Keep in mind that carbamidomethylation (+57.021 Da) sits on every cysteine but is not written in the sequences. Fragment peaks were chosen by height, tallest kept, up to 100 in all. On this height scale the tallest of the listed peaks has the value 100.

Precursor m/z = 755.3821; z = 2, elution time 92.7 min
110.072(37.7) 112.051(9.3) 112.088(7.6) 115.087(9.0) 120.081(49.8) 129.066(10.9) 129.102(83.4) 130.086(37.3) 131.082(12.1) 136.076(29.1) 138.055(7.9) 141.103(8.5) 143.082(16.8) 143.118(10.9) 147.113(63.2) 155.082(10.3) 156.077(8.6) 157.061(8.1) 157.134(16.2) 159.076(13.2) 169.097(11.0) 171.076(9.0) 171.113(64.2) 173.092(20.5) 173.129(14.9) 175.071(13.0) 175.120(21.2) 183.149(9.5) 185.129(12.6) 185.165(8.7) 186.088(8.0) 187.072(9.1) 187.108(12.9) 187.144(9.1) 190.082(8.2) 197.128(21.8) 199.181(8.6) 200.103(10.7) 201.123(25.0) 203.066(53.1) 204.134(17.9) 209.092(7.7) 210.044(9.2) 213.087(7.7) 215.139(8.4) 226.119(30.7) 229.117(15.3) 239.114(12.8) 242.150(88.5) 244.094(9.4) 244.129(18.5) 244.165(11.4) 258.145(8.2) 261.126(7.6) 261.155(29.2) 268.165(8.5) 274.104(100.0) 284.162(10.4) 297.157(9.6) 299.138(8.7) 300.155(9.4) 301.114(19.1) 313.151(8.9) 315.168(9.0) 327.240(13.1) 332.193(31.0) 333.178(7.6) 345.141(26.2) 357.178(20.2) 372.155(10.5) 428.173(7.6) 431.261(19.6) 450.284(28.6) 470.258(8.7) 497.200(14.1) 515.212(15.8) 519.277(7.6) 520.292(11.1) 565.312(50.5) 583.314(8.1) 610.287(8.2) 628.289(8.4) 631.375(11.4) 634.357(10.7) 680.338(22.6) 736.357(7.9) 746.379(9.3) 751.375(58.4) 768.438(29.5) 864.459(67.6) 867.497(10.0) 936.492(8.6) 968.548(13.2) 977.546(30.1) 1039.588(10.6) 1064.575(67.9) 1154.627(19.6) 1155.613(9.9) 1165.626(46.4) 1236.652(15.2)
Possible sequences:
1. SDAATSLLADDRFK	0.99
Mods: none; Formula: C64H104N18O24; Calculated monoisotopic mass: 1508.7471 Da; Error: +1.7 ppm; Intensity explained: 46%; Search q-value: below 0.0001; Order not fixed by the main ion series: S1-D2, R12-F13
Fragment matches: 147.113 y1, 450.284 y3, 565.312 y4, 680.338 y5, 751.375 y6, 864.459 y7, 977.546 y8, 1064.575 y9, 1165.626 y10, 583.314 y10++, 1236.652 y11, 203.066 b2, 274.104 b3, 345.141 b4, 129.102 y1-H2O, 130.086 y1-NH3, 515.212 b6-H2O, 628.289 b7-H2O, 175.071 a2, 746.379 precursor-H2O++, 226.119 int AAT-H2O, 244.129 int AAT, 300.155 int LAD, 112.088 imm. R-NH3, 120.081 imm. F

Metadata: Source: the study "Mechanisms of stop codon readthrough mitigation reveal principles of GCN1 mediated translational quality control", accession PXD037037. Organisms in this study: Caenorhabditis elegans and Homo sapiens. The protease used was trypsin. Instrument used: Q Exactive HF. Fragmentation used: HCD.